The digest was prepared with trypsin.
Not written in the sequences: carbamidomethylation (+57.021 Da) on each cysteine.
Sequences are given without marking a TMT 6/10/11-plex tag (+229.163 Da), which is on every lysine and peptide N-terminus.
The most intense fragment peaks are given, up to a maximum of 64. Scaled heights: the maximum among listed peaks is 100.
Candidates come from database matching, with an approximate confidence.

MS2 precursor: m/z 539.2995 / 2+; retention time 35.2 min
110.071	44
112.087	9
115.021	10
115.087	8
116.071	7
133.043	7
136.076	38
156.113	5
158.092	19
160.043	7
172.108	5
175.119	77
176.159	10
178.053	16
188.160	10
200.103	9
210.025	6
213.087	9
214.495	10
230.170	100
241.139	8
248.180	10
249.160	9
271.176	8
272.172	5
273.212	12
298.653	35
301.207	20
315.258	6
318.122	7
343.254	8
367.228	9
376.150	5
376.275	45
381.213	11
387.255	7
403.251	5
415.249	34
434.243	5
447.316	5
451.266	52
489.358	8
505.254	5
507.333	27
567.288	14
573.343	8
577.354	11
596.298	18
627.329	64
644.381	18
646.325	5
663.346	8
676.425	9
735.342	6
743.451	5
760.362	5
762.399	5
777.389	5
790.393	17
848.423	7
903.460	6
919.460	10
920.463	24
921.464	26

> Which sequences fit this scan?
ANPDYLR
Assignment confidence: 98%

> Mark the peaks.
[(175.119, "y1"), (451.266, "y3"), (663.346, "y5"), (777.389, "y6"), (301.207, "b1"), (415.249, "b2"), (627.329, "b4"), (790.393, "b5"), (158.092, "y1-NH3"), (271.176, "y2-NH3"), (434.243, "y3-NH3"), (646.325, "y5-NH3"), (760.362, "y6-NH3"), (273.212, "a1"), (387.255, "a2"), (762.399, "a5"), (376.150, "PDY internal"), (112.087, "Imm-R-NH3"), (136.076, "Imm-Y"), (230.170, "tag ion")]

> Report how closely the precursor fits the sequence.
Since the calculated m/z is 539.2982, the error works out to +2.5 ppm.

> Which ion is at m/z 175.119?
The annotation at m/z 175.119 is y1, which stands for the last residue (R), charge 1+.